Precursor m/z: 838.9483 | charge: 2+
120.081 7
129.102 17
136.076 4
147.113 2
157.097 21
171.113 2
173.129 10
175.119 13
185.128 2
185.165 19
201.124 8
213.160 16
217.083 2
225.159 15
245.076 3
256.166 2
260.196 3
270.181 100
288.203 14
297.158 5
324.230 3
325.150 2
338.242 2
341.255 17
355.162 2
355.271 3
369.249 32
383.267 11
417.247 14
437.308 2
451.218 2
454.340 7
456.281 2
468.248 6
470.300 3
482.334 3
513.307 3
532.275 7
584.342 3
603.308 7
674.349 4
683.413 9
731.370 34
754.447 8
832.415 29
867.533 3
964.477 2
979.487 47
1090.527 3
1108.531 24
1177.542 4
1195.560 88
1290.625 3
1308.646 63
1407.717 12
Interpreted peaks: 175.119 (y1), 288.203 (y2), 417.247 (y3), 532.275 (y4), 603.308 (y5), 674.349 (y6), 731.370 (y7), 832.415 (y8), 979.487 (y9), 1108.531 (y10), 1195.560 (y11), 1308.646 (y12), 1407.717 (y13), 157.097 (b2), 270.181 (b3), 369.249 (b4), 482.334 (b5), 1090.527 (y10-H2O), 1177.542 (y11-H2O), 1290.625 (y12-H2O), 129.102 (a2), 341.255 (a4), 454.340 (a5), 173.129 (int LS-CO), 185.165 (int VL-CO), 201.124 (int LS), 213.160 (int VL), 217.083 (int SE), 245.076 (int DE), 120.081 (Imm-F)
Ranking:
#1 GVLVLSEFTGAADELR | 0.99
Elemental formula: C74H121N19O25; Theoretical neutral mass: 1675.8781 Da; Mass error: +2.4 ppm; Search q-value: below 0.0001; Precursor neutral mass: 1675.882 Da

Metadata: Organism of origin: Microbacterium sp. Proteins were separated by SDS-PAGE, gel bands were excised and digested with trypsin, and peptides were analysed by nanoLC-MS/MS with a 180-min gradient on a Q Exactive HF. Conditions of this sample: strain: HG3. Proteolytic enzyme: trypsin. Data were collected on Q Exactive HF.